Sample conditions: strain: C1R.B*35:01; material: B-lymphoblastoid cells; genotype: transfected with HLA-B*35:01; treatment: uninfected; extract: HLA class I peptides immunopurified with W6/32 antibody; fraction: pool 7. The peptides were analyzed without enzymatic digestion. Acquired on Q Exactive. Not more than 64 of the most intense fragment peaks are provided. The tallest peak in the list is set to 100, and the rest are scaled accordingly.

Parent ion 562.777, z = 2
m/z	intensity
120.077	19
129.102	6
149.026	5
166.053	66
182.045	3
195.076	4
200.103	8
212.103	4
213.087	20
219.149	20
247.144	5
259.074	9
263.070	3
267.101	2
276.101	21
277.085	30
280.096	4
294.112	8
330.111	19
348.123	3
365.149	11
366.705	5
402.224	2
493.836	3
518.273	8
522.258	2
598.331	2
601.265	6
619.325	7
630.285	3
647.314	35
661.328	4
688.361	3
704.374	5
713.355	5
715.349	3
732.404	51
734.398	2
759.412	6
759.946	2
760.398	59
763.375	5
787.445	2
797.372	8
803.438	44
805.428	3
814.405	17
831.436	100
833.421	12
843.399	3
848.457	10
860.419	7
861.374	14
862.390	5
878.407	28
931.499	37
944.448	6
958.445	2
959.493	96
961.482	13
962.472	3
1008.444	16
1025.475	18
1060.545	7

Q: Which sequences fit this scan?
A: VFDREIAQM(+15.99)
Chance of being right: 99%

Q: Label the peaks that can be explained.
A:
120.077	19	?
129.102	6	?
149.026	5	?
166.053	66	y(1)
182.045	3	?
195.076	4	?
200.103	8	int. AQ
212.103	4	?
213.087	20	?
219.149	20	a(2)
247.144	5	b(2)
259.074	9	?
263.070	3	?
267.101	2	?
276.101	21	y(2)-H2O
277.085	30	y(2)-NH3
280.096	4	?
294.112	8	y(2)
330.111	19	?
348.123	3	y(3)-NH3
365.149	11	y(3)
366.705	5	?
402.224	2	?
493.836	3	?
518.273	8	b(4)
522.258	2	?
598.331	2	?
601.265	6	?
619.325	7	?
630.285	3	b(5)-NH3
647.314	35	b(5)
661.328	4	?
688.361	3	?
704.374	5	?
713.355	5	?
715.349	3	?
732.404	51	a(6)
734.398	2	?
759.412	6	?
759.946	2	?
760.398	59	b(6)
763.375	5	y(6)
787.445	2	?
797.372	8	?
803.438	44	a(7)
805.428	3	?
814.405	17	b(7)-NH3
831.436	100	b(7)
833.421	12	?
843.399	3	?
848.457	10	?
860.419	7	?
861.374	14	y(7)-NH3
862.390	5	?
878.407	28	y(7)
931.499	37	a(8)
944.448	6	?
958.445	2	?
959.493	96	b(8)
961.482	13	?
962.472	3	?
1008.444	16	y(8)-NH3
1025.475	18	y(8)
1060.545	7	?

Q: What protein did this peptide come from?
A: DNA topoisomerase 3-beta-1 (TOP3B, O95985), residues 264 to 272.

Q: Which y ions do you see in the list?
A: y1, y2, y3, y6, y7 and y8.

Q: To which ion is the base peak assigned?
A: At m/z 831.436 the ion is b(7), which denotes the first 7 residues (VFDREIA), charge 1+.